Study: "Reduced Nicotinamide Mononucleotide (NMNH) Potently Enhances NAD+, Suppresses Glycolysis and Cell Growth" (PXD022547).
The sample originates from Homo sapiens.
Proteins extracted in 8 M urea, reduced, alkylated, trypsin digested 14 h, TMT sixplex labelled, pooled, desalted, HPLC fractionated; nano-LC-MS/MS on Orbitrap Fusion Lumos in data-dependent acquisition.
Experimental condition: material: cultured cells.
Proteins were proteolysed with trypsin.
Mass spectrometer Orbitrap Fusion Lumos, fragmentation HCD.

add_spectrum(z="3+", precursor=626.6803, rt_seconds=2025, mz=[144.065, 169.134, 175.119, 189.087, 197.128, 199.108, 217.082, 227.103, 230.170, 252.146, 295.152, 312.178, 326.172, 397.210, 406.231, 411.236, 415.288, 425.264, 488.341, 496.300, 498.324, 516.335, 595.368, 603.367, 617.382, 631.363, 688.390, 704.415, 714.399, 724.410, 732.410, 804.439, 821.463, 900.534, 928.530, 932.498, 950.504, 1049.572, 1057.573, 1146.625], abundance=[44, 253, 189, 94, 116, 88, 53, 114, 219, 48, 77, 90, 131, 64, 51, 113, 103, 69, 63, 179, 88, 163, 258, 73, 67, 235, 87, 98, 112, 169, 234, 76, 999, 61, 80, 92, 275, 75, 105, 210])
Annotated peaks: 821.46 = y7+, 950.50 = y8+, 595.37 = y5+, 169.13 = PV-CO internal, 631.36 = b4+, 732.41 = b5+, 230.17 = whole tag, 1146.63 = y10+, 175.12 = y1+, 496.30 = y4+, 724.41 = y6+, 516.34 = TGK[+229.1629] internal, 326.17 = PVE internal, 197.13 = PV internal, 227.10 = EP internal, 411.24 = y7++, 714.40 = b5-H2O+, 1057.57 = b8+, 415.29 = GK[+229.1629] internal, 704.42 = a5+, 189.09 = a2+, 932.50 = y8-H2O+, 312.18 = y2+, 498.32 = TGK[+229.1629]-H2O internal, 199.11 = TP internal, 928.53 = b7+, 295.15 = y2-NH3+, 804.44 = y7-NH3+, 1049.57 = y9+, 603.37 = a4+, 425.26 = y3+, 617.38 = TGK[+229.1629]T internal, 397.21 = PEVA internal, 900.53 = a7+, 217.08 = b2+, 406.23 = b6-H2O++
Potential peptides:
  DTGK[+229.1629]TPVEPEVAIHR (near certain)
PTMs: a TMT 6/10/11-plex tag on K4; Molecular formula: C79[13C]4H137N22[15N]O26; Calculated monoisotopic mass: 1877.0210 Da; Precursor error: -1.0 ppm; Share of listed intensity explained: 96%; Backbone bonds with an ion: 12 of 14; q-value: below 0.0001; Source protein: Small ribosomal subunit protein uS10 (RPS20, P60866); Residues: 5-19; Taxon: Homo sapiens; Neutral mass: 1877.019 Da; Order not shown by the fragments: D1-T2, G3-K4